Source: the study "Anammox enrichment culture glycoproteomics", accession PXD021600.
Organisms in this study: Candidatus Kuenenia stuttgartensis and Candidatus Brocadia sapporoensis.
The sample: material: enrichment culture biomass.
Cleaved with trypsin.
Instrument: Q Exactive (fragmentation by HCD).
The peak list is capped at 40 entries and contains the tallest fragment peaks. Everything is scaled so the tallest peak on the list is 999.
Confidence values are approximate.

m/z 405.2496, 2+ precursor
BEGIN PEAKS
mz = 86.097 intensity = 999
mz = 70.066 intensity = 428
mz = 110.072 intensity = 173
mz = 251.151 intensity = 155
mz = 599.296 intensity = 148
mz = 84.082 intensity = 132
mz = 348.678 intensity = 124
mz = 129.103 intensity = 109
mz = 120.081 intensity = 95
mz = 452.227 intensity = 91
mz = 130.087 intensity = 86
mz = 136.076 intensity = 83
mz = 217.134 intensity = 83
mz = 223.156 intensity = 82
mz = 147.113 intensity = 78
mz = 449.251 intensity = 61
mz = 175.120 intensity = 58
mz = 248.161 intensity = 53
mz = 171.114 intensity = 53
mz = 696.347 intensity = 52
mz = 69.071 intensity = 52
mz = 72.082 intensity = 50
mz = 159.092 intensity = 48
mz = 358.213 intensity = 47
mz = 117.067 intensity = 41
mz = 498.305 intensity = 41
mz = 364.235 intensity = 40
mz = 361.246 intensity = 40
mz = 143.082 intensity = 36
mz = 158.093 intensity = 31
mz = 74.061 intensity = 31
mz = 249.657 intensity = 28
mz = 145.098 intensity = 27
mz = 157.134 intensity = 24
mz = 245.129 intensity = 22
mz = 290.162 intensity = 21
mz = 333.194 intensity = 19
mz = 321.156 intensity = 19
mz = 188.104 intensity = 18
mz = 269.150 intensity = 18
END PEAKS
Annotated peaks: 147.113 (y1 +K), 248.161 (y2 +T), 361.246 (y3 +I), 498.305 (y4 +H), 249.657 (y4^2+), 449.251 (b4), 129.103 (y1-H2O), 130.087 (y1-NH3), 171.114 (a2), 223.156 (internal IH-CO), 251.151 (internal IH), 364.235 (internal IIH), 74.061 (imm. T), 84.082 (imm. K-NH3), 86.097 (imm. L/I), 110.072 (imm. H)
Proposed peptides: {"[+27.9949]-GIIHITK": "40%", "other": "60%"}
Measured neutral mass: 808.485 Da